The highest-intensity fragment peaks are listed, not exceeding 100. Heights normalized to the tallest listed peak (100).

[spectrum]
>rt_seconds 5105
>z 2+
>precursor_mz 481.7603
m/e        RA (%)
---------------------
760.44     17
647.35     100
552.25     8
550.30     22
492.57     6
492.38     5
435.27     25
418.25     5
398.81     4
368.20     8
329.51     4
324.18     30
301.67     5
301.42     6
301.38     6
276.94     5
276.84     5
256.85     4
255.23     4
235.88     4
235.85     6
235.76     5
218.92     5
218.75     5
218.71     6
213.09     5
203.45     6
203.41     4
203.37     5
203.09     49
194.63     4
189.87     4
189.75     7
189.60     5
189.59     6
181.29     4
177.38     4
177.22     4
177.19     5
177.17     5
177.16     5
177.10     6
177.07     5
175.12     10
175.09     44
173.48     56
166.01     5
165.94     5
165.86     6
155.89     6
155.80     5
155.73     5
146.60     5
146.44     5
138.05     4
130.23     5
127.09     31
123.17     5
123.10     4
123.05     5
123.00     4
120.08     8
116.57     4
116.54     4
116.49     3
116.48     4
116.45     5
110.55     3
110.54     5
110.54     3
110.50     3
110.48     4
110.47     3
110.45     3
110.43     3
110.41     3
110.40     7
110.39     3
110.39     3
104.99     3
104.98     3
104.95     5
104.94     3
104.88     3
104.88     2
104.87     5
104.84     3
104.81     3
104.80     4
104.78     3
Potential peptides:
- AMLPDLFR (confident, 99%)
PTMs: none
Elemental formula: C44H71N11O11S
Calculated monoisotopic mass: 961.5055 Da
Mass error: +0.5 ppm
Explained intensity: 42%
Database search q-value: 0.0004
Protein's organism: Nitratidesulfovibrio vulgaris
Precursor neutral mass: 961.506 Da
Fragment matches: 120.08 [F immonium], 175.09 [a2], 175.12 [y1], 203.09 [b2], 213.09 [internal-PD], 324.18 [y5 2+], 418.25 [y3-NH3], 435.27 [y3], 550.30 [y4], 647.35 [y5], 760.44 [y6]

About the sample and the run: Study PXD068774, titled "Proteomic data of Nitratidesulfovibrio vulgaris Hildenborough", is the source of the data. The sample was taken from Nitratidesulfovibrio vulgaris str. Hildenborough. The sample: strain: Hildenborough DSM 644; material: whole cell pellet; treatment: no sulfamethoxazole; dose: 0 µM; medium: hydrogen, acetate, sulfate; time: day 31, late stationary phase; extract: tryptic digest of crude extract. The peptides result from digestion with trypsin. Measured on Orbitrap Fusion (HCD).